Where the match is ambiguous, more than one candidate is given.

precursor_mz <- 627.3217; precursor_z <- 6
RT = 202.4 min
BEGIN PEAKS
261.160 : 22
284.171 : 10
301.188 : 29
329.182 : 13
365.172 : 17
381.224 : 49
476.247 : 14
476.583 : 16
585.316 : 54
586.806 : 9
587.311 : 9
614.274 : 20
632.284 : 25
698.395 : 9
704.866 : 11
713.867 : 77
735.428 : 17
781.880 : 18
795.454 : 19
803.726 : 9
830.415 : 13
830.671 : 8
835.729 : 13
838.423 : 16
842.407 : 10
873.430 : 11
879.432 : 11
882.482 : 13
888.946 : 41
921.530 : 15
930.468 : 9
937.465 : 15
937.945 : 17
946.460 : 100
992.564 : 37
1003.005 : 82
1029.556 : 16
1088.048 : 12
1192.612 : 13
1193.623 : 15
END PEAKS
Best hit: ASGIIDTLFQDRFFARELHDPHYFSPIGFPHK, probability 0.90
Modified residues: none | Calculated mass: 3757.8794 Da | Error: +1.9 ppm | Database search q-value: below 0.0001 | From protein: Clusterin (Clu, Q06890) | Residues: 182-213 | Taxon: Mus musculus | Observed mass: 3757.887 Da | Residues the ladder does not order: A1-I4, I5-D20, P21-H22, G28-F29, H31-K32
What each peak is:
BEGIN PEAKS
261.160 : 22 n/a
284.171 : 10 y(2)
301.188 : 29 a(4)
329.182 : 13 b(4)
365.172 : 17 n/a
381.224 : 49 y(3)
476.247 : 14 y(12)+++
476.583 : 16 y(12)+++ iso1
585.316 : 54 y(5)
586.806 : 9 n/a
587.311 : 9 n/a
614.274 : 20 n/a
632.284 : 25 internal-PHYFS
698.395 : 9 y(6)
704.866 : 11 y(12)-H2O++
713.867 : 77 y(12)++
735.428 : 17 n/a
781.880 : 18 n/a
795.454 : 19 y(7)
803.726 : 9 n/a
830.415 : 13 n/a
830.671 : 8 n/a
835.729 : 13 n/a
838.423 : 16 n/a
842.407 : 10 n/a
873.430 : 11 n/a
879.432 : 11 n/a
882.482 : 13 y(8)
888.946 : 41 n/a
921.530 : 15 n/a
930.468 : 9 n/a
937.465 : 15 n/a
937.945 : 17 n/a
946.460 : 100 n/a
992.564 : 37 n/a
1003.005 : 82 n/a
1029.556 : 16 y(9)
1088.048 : 12 n/a
1192.612 : 13 y(10)
1193.623 : 15 y(10) iso1
END PEAKS

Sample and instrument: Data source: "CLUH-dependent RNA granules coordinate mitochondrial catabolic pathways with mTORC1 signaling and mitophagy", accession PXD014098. This one is from Mus musculus. The study asks how the mRNA-binding protein CLUH organises mitochondrial metabolism in liver cells in response to nutrients. Label-free proteomics compared primary hepatocytes from liver-specific Cluh knockout mice and wild-type littermates, under basal glucose-rich medium and after 2 h of HBSS starvation. Conditions of this sample: material: primary hepatocytes; genotype: liver-specific Cluh knockout. The proteins had been digested by trypsin. For these measurements the instrument was Q Exactive and fragmentation was done by HCD.